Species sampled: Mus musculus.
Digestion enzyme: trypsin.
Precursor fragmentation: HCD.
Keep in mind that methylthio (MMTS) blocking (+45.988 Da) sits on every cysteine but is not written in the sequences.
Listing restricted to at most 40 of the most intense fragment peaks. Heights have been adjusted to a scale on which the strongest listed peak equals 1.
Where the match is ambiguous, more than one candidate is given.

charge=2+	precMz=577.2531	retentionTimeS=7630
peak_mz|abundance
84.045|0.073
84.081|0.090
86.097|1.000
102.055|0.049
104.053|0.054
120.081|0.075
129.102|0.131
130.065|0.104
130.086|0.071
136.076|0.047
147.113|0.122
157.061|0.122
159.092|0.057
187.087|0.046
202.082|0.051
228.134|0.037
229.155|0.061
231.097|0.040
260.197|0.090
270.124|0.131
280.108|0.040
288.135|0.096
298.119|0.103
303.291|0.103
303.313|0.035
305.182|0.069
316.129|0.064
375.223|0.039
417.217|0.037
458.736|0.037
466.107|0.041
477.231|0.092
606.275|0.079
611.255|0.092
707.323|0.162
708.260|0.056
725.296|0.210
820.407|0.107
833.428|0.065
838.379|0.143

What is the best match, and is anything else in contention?
EWLNSCDLK
Assignment confidence: confident, 99%

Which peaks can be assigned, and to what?
84.045 E-18 immonium, 84.081 K-17 immonium, 86.097 L/I immonium, 102.055 a1, 129.102 y1-18, 130.086 y1-17, 147.113 y1, 159.092 W immonium, 228.134 internal LN, 260.197 y2, 288.135 a2, 298.119 b2-18, 316.129 b2, 375.223 y3, 466.107 internal NSCD, 611.255 y5, 725.296 y6, 838.379 y7
Likely also present: NSTECTLILTEGDSAK (3+), giving 202.082 b2, 305.182 y3, 477.231 y5, 606.275 y6, 707.323 y7, 820.407 y8